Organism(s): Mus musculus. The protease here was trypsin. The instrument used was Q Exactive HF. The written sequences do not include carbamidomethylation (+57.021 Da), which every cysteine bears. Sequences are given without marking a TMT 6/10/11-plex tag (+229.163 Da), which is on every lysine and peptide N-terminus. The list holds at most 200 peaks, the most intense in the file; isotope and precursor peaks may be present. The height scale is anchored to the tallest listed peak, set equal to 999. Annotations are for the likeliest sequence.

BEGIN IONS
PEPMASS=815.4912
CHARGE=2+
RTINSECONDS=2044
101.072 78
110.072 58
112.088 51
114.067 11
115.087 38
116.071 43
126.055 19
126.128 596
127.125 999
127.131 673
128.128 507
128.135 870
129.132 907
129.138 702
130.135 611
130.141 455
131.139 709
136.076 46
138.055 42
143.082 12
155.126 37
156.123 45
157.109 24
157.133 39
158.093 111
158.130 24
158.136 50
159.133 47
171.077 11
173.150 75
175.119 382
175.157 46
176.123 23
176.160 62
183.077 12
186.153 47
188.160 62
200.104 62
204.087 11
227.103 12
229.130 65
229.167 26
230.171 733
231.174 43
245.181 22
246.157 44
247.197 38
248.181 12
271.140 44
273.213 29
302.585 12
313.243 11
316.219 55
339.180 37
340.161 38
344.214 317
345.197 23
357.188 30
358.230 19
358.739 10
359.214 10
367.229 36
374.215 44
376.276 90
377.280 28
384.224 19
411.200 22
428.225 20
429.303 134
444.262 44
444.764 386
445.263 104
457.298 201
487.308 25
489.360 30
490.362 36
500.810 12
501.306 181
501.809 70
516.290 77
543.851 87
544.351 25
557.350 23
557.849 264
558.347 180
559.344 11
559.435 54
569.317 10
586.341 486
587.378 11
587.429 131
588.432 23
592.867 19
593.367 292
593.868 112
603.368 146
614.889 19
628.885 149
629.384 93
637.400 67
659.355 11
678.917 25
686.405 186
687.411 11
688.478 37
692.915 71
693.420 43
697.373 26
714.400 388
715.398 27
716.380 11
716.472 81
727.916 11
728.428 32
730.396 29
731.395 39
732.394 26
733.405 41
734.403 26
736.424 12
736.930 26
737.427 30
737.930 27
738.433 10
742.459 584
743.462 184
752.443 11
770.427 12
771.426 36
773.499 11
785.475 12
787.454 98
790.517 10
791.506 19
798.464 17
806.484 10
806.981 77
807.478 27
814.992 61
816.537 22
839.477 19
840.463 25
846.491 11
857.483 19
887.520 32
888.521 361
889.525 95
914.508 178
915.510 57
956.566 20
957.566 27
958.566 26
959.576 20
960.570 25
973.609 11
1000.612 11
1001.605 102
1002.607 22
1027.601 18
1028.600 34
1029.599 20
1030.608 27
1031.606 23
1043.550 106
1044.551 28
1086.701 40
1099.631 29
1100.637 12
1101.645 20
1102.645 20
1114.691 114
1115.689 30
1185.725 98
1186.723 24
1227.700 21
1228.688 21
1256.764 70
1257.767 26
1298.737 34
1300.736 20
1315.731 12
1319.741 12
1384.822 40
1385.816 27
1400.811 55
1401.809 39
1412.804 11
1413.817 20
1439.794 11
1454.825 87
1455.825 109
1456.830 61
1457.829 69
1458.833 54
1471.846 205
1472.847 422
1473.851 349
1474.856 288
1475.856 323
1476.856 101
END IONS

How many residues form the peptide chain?
11 amino acid residues.

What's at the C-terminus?
R (arginine).

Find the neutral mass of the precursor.
1628.968 Da [(m/z − 1.00728) × 2].

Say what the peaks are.
| m/z | ion |
|---|---|
| 101.072 | imm Q |
| 112.088 | imm R-NH3 |
| 126.128 | reporter |
| 127.125 | reporter |
| 127.131 | reporter |
| 128.128 | reporter |
| 128.135 | reporter |
| 129.132 | reporter |
| 129.138 | reporter |
| 130.135 | reporter |
| 130.141 | reporter |
| 131.139 | reporter |
| 157.109 | y1-H2O |
| 158.093 | y1-NH3 |
| 175.119 | y1 |
| 176.123 | y1+i |
| 229.130 | y2-NH3 |
| 230.171 | tag ion |
| 231.174 | tag ion+i |
| 246.157 | y2 |
| 271.140 | internal AAQ |
| 357.188 | y3-NH3 |
| 374.215 | y3 |
| 384.224 | internal LAAQ |
| 428.225 | y4-NH3 |
| 501.306 | b5²⁺ |
| 501.809 | b5²⁺+i |
| 516.290 | y5 |
| 557.849 | b6²⁺ |
| 558.347 | b6²⁺+i |
| 559.435 | a1 |
| 587.429 | b1 |
| 588.432 | b1+i |
| 593.367 | b7²⁺ |
| 593.868 | b7²⁺+i |
| 628.885 | b8²⁺ |
| 629.384 | b8²⁺+i |
| 688.478 | a2 |
| 692.915 | b9²⁺ |
| 693.420 | b9²⁺+i |
| 716.472 | b2 |
| 728.428 | b10²⁺ |
| 742.459 | y7 |
| 743.462 | y7+i |
| 773.499 | b3 |
| 806.484 | prec-H2O²⁺ |
| 806.981 | prec-NH3²⁺ |
| 807.478 | prec-NH3²⁺+i |
| 839.477 | y8-H2O |
| 840.463 | y8-NH3 |
| 857.483 | y8 |
| 888.521 | b4 |
| 889.525 | b4+i |
| 914.508 | y9 |
| 915.510 | y9+i |
| 973.609 | a5 |
| 1001.605 | b5 |
| 1002.607 | b5+i |
| 1043.550 | y10 |
| 1044.551 | y10+i |
| 1086.701 | a6 |
| 1114.691 | b6 |
| 1115.689 | b6+i |
| 1185.725 | b7 |
| 1186.723 | b7+i |
| 1256.764 | b8 |
| 1257.767 | b8+i |
| 1384.822 | b9 |
| 1385.816 | b9+i |

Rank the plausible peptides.
KEGDLLAAQAR [firm]

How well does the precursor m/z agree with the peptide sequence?
From the calculated m/z, 815.4881, an error of +3.9 ppm follows.

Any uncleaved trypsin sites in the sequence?
Number missed: 1, directly after K1.

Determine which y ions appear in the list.
y1, y2, y3, y5, y7, y8, y9 and y10.

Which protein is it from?
Prelamin-A/C (Lmna, P48678), residues 123 to 133.